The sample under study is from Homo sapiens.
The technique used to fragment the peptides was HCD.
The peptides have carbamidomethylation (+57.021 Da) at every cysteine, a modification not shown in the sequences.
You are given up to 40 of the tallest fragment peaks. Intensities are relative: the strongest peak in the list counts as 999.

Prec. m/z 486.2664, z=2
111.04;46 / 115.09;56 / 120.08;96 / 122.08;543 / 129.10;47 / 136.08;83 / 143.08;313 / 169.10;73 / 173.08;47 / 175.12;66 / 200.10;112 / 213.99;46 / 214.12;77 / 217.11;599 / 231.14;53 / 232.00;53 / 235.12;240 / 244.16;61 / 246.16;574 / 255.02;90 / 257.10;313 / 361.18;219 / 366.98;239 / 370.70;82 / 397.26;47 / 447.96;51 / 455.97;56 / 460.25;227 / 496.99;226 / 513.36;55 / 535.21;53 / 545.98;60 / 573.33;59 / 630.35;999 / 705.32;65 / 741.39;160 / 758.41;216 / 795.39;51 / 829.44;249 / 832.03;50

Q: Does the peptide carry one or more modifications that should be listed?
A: No reportable modification.

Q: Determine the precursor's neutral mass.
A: 970.518 Da [(m/z − 1.00728) × 2].

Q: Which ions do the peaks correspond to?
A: 175.12: y_1+ +R | 246.16: y_2+ +A | 361.18: y_3+ +D | 460.25: y_4+ +V | 573.33: y_5+ +L | 630.35: y_6+ +G | 758.41: y_7+ +Q | 829.44: y_8+ +A | 143.08: b_2+ +AA | 214.12: b_3+ +A | 741.39: y_7-NH3+ | 370.70: y_7-H2O++ | 115.09: a_2+ | 200.10: int(AQ)

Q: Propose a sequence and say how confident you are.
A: AAAQGLVDAR
How sure: 99%
Other candidates: none found

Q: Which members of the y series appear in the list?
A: y1, y2, y3, y4, y5, y6, y7 and y8.

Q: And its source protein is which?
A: Protein odd-skipped-related 2 (OSR2, Q8N2R0), residues 73 to 82.

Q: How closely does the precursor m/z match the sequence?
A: theoretical_mz=486.2671; error=-1.4 ppm.

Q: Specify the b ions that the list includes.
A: b2 and b3.